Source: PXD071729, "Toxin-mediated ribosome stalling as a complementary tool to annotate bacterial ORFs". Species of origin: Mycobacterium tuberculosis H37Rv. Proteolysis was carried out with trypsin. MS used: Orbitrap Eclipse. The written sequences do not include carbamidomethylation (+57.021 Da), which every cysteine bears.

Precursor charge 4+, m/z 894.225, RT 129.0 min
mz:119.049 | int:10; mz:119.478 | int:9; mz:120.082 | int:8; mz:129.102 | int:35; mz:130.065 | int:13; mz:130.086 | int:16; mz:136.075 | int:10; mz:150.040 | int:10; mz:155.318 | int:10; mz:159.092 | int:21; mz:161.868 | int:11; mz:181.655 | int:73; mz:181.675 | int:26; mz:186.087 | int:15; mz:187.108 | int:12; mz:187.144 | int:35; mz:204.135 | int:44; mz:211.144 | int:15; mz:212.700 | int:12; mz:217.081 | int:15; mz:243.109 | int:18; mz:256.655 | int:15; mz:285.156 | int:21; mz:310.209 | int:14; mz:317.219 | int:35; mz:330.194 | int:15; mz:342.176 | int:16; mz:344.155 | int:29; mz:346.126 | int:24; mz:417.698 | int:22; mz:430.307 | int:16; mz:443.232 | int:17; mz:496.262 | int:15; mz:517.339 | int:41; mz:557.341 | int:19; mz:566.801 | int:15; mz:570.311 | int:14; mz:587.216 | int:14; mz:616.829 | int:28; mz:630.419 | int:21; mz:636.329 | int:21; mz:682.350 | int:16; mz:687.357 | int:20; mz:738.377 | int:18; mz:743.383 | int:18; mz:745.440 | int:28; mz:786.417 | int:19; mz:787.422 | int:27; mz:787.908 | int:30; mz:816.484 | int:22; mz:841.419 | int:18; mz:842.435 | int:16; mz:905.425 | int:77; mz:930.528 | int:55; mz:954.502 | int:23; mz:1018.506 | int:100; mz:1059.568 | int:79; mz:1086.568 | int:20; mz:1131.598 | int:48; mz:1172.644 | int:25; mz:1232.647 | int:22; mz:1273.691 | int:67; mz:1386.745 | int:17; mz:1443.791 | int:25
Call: KAMLQDM(+15.99)AILTGGQVISEEVGLTLENADLSLLGK (prob. 0.75); KAM(+15.99)LQDMAILTGGQVISEEVGLTLENADLSLLGK (prob. 0.20)
Same sequence; the site is what is uncertain.
Source protein: Chaperonin GroEL 2 (groEL2, P9WPE7) | Location: 284-317 | Precursor neutral mass: 3572.871 Da
Matched peaks (top candidate): y2 +GK 204.14, y3 +L 317.22, y4 +L 430.31, y5 +S 517.34, y6 +L 630.42, y7 +D 745.44, y8 +A 816.48, y9 +N 930.53, y10 +E 1059.57, y11 +L 1172.64, y12 +T 1273.69, y14 +GL 1443.79, b6 687.36, b7++ +M(+15.99) 417.70, b8 +A 905.43, b9 +I 1018.51, b10 +L 1131.60, b11 +T 1232.65, b11++ 616.83, b15++ 787.42, y1-H2O 129.10, y1-NH3 130.09, y2-NH3 187.11, b12-H2O++ 636.33, int. GQ 186.09, int. SE 217.08, int. GGQ 243.11, int. GQV 285.16, int. GGQV 342.18, int. TGGQ 344.16, int. SEE 346.13